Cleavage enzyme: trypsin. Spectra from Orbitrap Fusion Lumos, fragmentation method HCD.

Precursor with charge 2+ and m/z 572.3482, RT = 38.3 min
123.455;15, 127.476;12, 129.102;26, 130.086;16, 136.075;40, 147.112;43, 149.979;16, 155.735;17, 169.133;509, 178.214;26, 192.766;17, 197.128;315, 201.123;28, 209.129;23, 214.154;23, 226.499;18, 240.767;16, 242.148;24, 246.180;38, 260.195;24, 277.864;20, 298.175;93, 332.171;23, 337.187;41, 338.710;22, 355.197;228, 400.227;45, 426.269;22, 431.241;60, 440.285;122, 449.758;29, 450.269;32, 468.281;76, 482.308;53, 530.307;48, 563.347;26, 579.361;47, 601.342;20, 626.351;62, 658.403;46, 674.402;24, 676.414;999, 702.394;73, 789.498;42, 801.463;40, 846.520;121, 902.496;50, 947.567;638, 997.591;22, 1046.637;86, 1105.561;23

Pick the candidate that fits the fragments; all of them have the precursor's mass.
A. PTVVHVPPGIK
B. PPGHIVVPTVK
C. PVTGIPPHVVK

C, PVTGIPPHVVK. The b and y ion matches total 6 for A, 6 for B and 17 for C.

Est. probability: 99%
What each peak is:
y1-H2O 129.102
y1-NH3 130.086
y1 147.112
a2 169.133
b2 197.128
int(VT) 201.123
y2 246.180
b3 298.175
int(PPH) 332.171
b4-H2O 337.187
y6^2+ 338.710
b4 355.197
b8^2+ 400.227
int(PPHV) 431.241
a5 440.285
b9^2+ 449.758
b5-H2O 450.269
b5 468.281
y4 482.308
int(PPHVV) 530.307
prec-H2O^2+ 563.347
y5 579.361
y6 676.414
y7 789.498
y8 846.520
y9 947.567
b10 997.591
y10 1046.637